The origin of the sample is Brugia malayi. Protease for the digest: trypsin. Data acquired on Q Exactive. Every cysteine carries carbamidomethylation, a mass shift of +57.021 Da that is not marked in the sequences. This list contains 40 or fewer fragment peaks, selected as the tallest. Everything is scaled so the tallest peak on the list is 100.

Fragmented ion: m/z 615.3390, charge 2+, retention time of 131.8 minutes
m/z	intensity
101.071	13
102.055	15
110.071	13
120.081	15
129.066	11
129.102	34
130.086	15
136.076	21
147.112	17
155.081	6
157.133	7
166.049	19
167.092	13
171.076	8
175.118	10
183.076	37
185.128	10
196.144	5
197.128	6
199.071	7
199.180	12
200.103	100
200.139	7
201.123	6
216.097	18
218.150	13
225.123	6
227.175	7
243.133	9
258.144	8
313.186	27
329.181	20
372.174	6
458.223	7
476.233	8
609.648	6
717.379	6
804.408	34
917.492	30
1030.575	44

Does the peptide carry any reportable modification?
No modifications to list.

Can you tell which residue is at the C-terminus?
Lysine, i.e. K.

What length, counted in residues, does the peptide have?
11 residues long.

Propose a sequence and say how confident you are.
{"AQLLSQLEEAK": "99%"}

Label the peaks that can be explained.
- 147.11: y1 +K
- 218.15: y2 +A
- 476.23: y4 +EE
- 717.38: y6 +QL
- 804.41: y7 +S
- 917.49: y8 +L
- 1030.58: y9 +L
- 200.10: b2 +AQ
- 313.19: b3 +L
- 129.10: y1-H2O
- 130.09: y1-NH3
- 200.14: y2-H2O
- 201.12: y2-NH3
- 329.18: y3-H2O
- 458.22: y4-H2O
- 183.08: b2-NH3
- 199.18: LL-CO internal
- 216.10: SQ internal
- 225.12: LE-H2O internal
- 227.18: LL internal
- 243.13: LE internal
- 372.17: LEE internal
- 101.07: Q immonium
- 102.06: E immonium

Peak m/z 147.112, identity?
That peak, m/z 147.112, is y1: the last residue (K), charge 1+.

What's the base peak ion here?
m/z 200.103 corresponds to b2, i.e. the first 2 residues (AQ), charge 1+.